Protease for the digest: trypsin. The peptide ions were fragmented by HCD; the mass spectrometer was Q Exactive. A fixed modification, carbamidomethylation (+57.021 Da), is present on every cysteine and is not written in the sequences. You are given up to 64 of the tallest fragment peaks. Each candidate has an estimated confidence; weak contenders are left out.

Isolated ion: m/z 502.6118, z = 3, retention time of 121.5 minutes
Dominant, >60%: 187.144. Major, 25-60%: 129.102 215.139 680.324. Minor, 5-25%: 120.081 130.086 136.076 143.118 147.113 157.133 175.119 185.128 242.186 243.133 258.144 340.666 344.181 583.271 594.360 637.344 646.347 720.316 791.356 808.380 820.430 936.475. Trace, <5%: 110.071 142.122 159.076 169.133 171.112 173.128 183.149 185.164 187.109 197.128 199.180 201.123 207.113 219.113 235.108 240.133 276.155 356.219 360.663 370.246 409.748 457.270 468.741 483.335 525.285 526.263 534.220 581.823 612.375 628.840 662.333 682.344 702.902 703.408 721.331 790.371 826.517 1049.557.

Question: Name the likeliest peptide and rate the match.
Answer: TLELLKQPGSYEK
Probability correct: 0.99

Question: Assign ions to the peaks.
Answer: 129.102 -> y1-H2O, 130.086 -> y1-NH3, 136.076 -> imm Y, 147.113 -> y1, 187.144 -> a2, 197.128 -> b2-H2O, 215.139 -> b2, 242.186 -> int. LK, 243.133 -> int. LE, 258.144 -> y2-H2O, 276.155 -> y2, 340.666 -> y6(2+), 344.181 -> b3, 356.219 -> int. LEL, 370.246 -> int. LKQ, 457.270 -> b4, 468.741 -> y8(2+), 525.285 -> y9(2+), 534.220 -> int. PGSYE, 581.823 -> y10(2+), 583.271 -> y5, 637.344 -> y11-H2O(2+), 646.347 -> y11(2+), 680.324 -> y6, 790.371 -> y7-H2O, 791.356 -> y7-NH3, 808.380 -> y7, 936.475 -> y8, 1049.557 -> y9

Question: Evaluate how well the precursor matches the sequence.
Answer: Expected m/z 502.6118; deviation -0.1 ppm.